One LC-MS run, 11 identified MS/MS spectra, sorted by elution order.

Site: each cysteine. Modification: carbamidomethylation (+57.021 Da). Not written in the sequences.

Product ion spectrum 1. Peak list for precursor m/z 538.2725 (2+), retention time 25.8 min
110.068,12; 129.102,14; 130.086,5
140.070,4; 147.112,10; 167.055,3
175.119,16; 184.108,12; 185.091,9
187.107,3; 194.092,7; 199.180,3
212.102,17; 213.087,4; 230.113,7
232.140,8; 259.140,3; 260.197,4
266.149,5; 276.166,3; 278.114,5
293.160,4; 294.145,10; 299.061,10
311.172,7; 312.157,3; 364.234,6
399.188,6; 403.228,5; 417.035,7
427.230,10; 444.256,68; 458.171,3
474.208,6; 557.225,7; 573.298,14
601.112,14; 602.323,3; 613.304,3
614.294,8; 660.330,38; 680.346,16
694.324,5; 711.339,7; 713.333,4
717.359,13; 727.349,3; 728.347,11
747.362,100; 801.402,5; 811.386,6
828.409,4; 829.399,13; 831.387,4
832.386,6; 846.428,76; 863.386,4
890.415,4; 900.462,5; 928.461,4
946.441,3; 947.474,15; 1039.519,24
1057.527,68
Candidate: QTVSSEPATR, very high
Formula: C43H74N14O18 | Stretches of unproven order: P7-A8
Labelled peaks:
- y7, 747.362
- y8, 846.428
- y4, 444.256
- y6, 660.330
- b2-18, 212.102
- y1, 175.119
- y9, 947.474
- y5, 573.298
- y8-17, 829.399
- y4-17, 427.230
- b2, 230.113
- b3-18, 311.172
- b4-17, 399.188
- b2-17, 213.087
- b3-17, 312.157
- y2, 276.166
- int VS, 187.107
- y2-17, 259.140

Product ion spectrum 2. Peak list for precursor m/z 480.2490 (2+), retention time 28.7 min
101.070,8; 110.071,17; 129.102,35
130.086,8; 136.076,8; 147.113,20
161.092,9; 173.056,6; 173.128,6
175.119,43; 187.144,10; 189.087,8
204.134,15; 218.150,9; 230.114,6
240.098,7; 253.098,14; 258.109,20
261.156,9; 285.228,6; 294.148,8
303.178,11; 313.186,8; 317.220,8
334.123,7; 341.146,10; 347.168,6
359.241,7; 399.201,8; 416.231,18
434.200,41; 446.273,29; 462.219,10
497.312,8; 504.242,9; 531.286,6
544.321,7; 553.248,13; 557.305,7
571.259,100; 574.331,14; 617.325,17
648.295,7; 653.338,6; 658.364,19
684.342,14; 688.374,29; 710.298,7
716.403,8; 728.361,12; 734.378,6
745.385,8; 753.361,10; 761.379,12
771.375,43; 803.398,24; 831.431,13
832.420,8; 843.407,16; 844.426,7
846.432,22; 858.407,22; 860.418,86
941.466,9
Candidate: VGDNQSAIR, very high
Formula: C38H66N14O15 | Stretches of unproven order: A7-I8
Labelled peaks:
- y8, 860.418
- y1, 175.119
- a2, 129.102
- y6, 688.374
- y4, 446.273
- y7, 803.398
- y5, 574.331
- imm. Q, 101.070
- y3, 359.241
- y5-17, 557.305
Looks chimeric with: TSSIHSGDR (2+, m/z 480.23): b2 189.087, y3 347.168, y4 434.200, y5 571.259, y6 684.342, y7 771.375, y8 858.407

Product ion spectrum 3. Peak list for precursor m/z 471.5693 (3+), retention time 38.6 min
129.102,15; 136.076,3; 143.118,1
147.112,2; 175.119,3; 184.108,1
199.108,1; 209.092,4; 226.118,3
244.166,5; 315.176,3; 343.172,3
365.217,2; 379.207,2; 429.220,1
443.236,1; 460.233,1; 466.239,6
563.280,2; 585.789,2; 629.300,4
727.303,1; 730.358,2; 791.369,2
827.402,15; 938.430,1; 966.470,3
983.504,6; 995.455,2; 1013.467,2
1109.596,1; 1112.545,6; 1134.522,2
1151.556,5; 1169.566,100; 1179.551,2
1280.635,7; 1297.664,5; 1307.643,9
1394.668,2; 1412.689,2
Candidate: DKGERPTYSFGR, very high
Formula: C61H93N19O20 | Stretches of unproven order: P6-T7, F10-G11
Labelled peaks:
- y10, 1169.566
- y7, 827.402
- y11-17, 1280.635
- y4, 466.239
- y8, 983.504
- y9, 1112.545
- y10-18, 1151.556
- y11, 1297.664
- y5, 629.300
- y1, 175.119
- int GER, 343.172
- b2-18, 226.118
- y8-17, 966.470
- imm. Y, 136.076
- parent, 1412.689
- y3, 379.207
- int PT, 199.108

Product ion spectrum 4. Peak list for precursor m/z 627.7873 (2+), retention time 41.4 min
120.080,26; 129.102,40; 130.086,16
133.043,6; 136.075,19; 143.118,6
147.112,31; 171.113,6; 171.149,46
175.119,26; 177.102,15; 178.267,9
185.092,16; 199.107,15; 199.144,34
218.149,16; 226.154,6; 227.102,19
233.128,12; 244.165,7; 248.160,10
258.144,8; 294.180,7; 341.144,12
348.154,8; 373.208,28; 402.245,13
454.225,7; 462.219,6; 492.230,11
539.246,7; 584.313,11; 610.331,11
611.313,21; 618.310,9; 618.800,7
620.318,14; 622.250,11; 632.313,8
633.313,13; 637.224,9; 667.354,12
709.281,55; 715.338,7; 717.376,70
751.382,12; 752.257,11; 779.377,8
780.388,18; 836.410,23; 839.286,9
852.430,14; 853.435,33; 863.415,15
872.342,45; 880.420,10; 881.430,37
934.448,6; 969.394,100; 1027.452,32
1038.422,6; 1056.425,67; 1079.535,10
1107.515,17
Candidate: VVSPYSCEDAK, very high
Formula: C53H83N13O20S | Stretches of unproven order: E8-D9
Labelled peaks:
- y8, 969.394
- y9, 1056.425
- y6, 709.281
- a2, 171.149
- y7, 872.342
- y1-18, 129.102
- b2, 199.144
- y1, 147.112
- imm. Y, 136.075
- y2, 218.149
- y1-17, 130.086
- y5, 622.250
- int PYSCED, 752.257
- int PYSCE, 637.224
- int SPY, 348.154
- imm. C(cam), 133.043
- y4, 462.219
- y9-18, 1038.422

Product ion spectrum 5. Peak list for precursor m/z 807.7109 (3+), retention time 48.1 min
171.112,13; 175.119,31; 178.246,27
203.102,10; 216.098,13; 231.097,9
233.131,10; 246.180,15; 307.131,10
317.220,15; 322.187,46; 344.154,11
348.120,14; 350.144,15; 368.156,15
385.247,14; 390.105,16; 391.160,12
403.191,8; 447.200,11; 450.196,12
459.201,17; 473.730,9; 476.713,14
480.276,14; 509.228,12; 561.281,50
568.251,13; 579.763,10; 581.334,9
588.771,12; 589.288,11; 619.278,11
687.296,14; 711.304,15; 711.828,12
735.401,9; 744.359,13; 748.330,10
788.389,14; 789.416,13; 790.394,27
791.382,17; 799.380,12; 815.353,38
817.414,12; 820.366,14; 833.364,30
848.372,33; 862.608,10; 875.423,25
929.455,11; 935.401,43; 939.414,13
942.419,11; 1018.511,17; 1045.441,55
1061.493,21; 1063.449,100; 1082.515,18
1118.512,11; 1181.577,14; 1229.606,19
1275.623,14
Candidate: TEHTQNHSQIVM(ox)AEAM(ox)TYAVK, very high
Formula: C101H161N29O36S2 | Stretches of unproven order: T1-E2, T4-N6, A13-M16, V20-K21
Labelled peaks:
- b9, 1063.449
- b9-18, 1045.441
- b8, 935.401
- b7, 848.372
- y10-64, 1082.515
- b8-18^2+, 459.201
- b6, 711.304
- b3-18, 350.144
- b3, 368.156
- y3, 317.220
- y2, 246.180
- int M(ox)AE, 348.120
- b11, 1275.623
- y4, 480.276
- a7, 820.366
- b10^2+, 588.771
- b12^2+, 711.828
- int TQN, 344.154
- b10-18^2+, 579.763
- a2, 203.102
- y7-64, 735.401
- y5, 581.334
- b2, 231.097

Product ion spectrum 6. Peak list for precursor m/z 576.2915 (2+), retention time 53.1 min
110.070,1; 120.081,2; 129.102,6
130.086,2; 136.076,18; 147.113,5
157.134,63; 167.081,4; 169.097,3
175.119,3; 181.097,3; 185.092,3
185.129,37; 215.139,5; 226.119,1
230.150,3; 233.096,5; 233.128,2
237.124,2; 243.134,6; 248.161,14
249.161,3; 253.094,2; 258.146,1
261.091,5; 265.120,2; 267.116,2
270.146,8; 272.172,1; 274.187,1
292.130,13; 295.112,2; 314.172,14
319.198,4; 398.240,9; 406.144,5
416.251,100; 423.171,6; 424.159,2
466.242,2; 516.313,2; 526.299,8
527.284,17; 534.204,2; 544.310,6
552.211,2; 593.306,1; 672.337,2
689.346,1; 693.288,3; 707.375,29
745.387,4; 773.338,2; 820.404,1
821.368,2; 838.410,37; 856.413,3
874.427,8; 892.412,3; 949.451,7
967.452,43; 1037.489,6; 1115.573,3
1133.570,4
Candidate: ALEMYQPATK, very high
Formula: C51H82N12O16S | Stretches of unproven order: A1-L2
Labelled peaks:
- y4, 416.251
- a2, 157.134
- y8, 967.452
- y7, 838.410
- b2, 185.129
- y6, 707.375
- imm. Y, 136.076
- y5-17, 527.284
- y2, 248.161
- b3, 314.172
- int YQ, 292.130
- y4-18, 398.240
- y5-18, 526.299
- int PAT, 270.146
- y8-18, 949.451
- y1-18, 129.102
- int LE, 243.134
- y5, 544.310
- int MYQ, 423.171
- int EM-28, 233.096
- int EM, 261.091
- y1, 147.113
- int LE-28, 215.139
- y3, 319.198
- int PA, 169.097
- y2-18, 230.150
- int MY-28, 267.116
- y1-17, 130.086
- int MY, 295.112
- int EMYQ, 552.211
- int QP, 226.119
- y7-18, 820.404

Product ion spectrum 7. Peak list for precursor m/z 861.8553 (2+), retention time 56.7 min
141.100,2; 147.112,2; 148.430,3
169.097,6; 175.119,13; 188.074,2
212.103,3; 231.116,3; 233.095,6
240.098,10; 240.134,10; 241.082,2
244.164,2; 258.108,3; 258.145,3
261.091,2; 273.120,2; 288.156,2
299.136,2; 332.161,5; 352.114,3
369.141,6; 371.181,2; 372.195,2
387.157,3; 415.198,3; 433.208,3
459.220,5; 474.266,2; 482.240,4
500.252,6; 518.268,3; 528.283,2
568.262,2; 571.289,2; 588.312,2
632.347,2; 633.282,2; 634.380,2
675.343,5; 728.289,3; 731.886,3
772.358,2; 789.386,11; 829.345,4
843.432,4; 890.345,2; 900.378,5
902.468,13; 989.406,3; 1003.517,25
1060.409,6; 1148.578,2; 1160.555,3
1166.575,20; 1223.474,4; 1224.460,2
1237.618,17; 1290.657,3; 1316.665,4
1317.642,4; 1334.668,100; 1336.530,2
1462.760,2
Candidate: EQEIYCATCYEEK, high
Formula: C72H107N17O28S2 | Stretches of unproven order: E1-Q2, Y10-E12
Labelled peaks:
- b2-18, 240.098
- b3-18, 369.141
- y8, 1060.409
- y7, 900.378
- y6, 829.345
- y9, 1223.474
- b2, 258.108
- y2-18, 258.145
- y5, 728.289
- b3, 387.157
- b2-17, 241.082
- y4, 568.262
- y1, 147.112

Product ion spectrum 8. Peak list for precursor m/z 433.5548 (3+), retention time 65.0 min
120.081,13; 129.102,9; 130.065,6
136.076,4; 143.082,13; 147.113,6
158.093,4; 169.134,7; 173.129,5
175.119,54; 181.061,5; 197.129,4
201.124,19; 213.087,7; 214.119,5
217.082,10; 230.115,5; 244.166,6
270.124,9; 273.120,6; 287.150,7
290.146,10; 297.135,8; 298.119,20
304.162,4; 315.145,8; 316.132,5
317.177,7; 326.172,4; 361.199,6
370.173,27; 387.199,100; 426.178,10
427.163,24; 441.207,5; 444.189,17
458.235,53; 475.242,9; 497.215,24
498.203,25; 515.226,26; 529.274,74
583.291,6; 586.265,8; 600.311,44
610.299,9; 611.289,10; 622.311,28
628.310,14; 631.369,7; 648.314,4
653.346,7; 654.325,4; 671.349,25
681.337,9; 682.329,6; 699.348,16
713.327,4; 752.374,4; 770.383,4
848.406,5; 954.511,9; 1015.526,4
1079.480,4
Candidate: QWEAIAAAAPDR, very high
Formula: C57H87N17O18 | Stretches of unproven order: Q1-W2
Labelled peaks:
- y3, 387.199
- y5, 529.274
- y1, 175.119
- y4, 458.235
- y6, 600.311
- y3-17, 370.173
- b4, 515.226
- b4-17, 498.203
- y7, 671.349
- b3-17, 427.163
- b4-18, 497.215
- b2-17, 298.119
- b3, 444.189
- b6, 699.348
- b5, 628.310
- int AA, 143.082
- y2, 290.146
- b3-18, 426.178
- b5-17, 611.289
- b5-18, 610.299
- b6-18, 681.337
- b2, 315.145
- b2-18, 297.135
- a2, 287.150
- int PD, 213.087
- y2-17, 273.120
- y4-17, 441.207
- int WE, 316.132
- int AAA, 214.119
- b7, 770.383
- b7-18, 752.374
- y1-17, 158.093
- y7-17, 654.325

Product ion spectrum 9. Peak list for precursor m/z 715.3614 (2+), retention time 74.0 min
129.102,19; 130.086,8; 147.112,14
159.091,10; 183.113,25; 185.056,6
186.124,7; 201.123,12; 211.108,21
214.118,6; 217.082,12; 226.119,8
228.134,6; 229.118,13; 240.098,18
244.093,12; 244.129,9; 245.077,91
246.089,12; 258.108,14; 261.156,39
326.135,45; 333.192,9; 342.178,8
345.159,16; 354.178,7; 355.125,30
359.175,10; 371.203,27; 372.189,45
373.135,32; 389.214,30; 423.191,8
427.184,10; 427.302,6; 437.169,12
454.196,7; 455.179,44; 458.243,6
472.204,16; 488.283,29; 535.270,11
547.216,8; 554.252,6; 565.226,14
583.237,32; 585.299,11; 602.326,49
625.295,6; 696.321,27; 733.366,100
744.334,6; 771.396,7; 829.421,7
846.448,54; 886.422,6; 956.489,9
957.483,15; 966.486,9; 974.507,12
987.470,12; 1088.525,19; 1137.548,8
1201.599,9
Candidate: LDLTTDHVAMWK, high
Formula: C64H100N16O19S | Stretches of unproven order: L1-D2, H7-V8
Labelled peaks:
- b2-18, 211.108
- y9, 1088.525
- y1-18, 129.102
- y1, 147.112
- b2, 229.118
- y8, 987.470
- a2, 201.123
- y4, 535.270
- imm. W, 159.091
- y2, 333.192
- b9, 966.486
- y10, 1201.599
- y1-17, 130.086
- y6, 771.396
- y7, 886.422

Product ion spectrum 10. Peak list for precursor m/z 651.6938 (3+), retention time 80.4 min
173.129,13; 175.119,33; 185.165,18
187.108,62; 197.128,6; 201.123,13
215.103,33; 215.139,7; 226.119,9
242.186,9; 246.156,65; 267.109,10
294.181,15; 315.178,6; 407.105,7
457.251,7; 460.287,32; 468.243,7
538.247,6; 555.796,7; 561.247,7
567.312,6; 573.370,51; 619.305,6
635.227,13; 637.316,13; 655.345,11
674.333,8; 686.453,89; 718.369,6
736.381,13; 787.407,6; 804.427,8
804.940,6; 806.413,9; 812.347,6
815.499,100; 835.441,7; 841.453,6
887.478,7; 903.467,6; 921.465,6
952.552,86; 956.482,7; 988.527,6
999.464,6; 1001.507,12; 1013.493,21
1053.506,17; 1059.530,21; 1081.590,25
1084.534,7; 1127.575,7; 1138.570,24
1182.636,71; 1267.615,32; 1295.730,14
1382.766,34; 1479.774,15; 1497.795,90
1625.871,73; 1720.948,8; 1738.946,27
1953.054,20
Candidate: DVLKDSITEHEIITLAR, very high
Formula: C85H145N23O29 | Stretches of unproven order: D1-V2, T14-L15
Labelled peaks:
- y7, 815.499
- y13, 1497.795
- y6, 686.453
- y8, 952.552
- y14, 1625.871
- y10, 1182.636
- y2, 246.156
- a2, 187.108
- y5, 573.370
- y12, 1382.766
- y1, 175.119
- b2, 215.103
- y4, 460.287
- b11, 1267.615
- y15, 1738.946
- y9, 1081.590
- b10, 1138.570
- parent, 1953.054
- y13-18, 1479.774
- y11, 1295.730
- int SI-28, 173.129
- int SI, 201.123
- b9, 1001.507
- int EH, 267.109
- int LK, 242.186
- y14-18^2+, 804.427
- y15-18, 1720.948
- int IT, 215.139
- int IT-18, 197.128
- y14-17^2+, 804.940

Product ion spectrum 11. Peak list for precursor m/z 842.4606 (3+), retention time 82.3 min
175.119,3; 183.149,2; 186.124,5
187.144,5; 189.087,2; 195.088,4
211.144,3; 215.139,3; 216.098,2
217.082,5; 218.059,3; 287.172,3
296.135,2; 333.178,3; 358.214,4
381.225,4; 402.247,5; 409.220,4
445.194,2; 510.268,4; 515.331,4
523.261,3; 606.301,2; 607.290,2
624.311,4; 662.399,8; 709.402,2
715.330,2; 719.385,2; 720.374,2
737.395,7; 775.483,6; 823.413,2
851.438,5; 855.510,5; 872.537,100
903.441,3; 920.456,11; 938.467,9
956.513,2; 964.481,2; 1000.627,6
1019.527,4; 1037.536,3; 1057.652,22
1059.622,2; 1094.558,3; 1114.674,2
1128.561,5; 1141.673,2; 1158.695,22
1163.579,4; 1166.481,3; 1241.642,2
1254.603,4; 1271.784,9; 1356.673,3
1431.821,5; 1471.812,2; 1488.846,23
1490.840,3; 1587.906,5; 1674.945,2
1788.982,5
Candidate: TLGHTNINSVGCITGKPLFLGGIR, very high
Formula: C111H185N33O32S | Stretches of unproven order: T1-L2, G3-H4, G21-I23
Labelled peaks:
- y8, 872.537
- y14, 1488.846
- y10, 1057.652
- y11, 1158.695
- b9-18, 920.456
- y12, 1271.784
- b9, 938.467
- y6, 662.399
- b7, 737.395
- y7, 775.483
- y9, 1000.627
- a2, 187.144
- int GK, 186.124
- b8, 851.438
- y17, 1788.982
- y15, 1587.906
- y13, 1431.821
- y8-17, 855.510
- y4, 402.247
- b5, 510.268
- b6, 624.311
- b4, 409.220
- b10-18, 1019.527
- a4, 381.225
- int PLF, 358.214
- y5, 515.331
- int GH, 195.088
- y1, 175.119
- int TGK, 287.172
- int PL, 211.144
- b10, 1037.536
- b2, 215.139
- b11, 1094.558
- int GC, 218.059
- y16, 1674.945
- b6-18, 606.301
- a7, 709.402
- b7-17, 720.374
- y11-17, 1141.673
- b7-18, 719.385
- int TN, 216.098
- int GHT, 296.135
- b6-17, 607.290
- y14-17, 1471.812
- int PL-28, 183.149
Looks chimeric with: SEIDLGDIKEEYFK (2+, m/z 843.42): b2 217.082, b4 445.194, y5 715.330, y7 956.513, y9 1128.561, y10 1241.642, y11 1356.673

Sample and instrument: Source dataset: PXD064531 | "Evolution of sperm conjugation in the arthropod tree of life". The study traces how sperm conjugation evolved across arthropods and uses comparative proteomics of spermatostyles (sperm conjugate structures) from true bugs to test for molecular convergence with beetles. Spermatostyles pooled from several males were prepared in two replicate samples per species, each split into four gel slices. The sample: organism: Cuerna striata; material: spermatostyles (pooled from several males); extract: SDS-PAGE gel slice, in-gel tryptic digest; fraction: gel slice 3. Enzyme used for proteolysis: trypsin. Run on Orbitrap Fusion Lumos.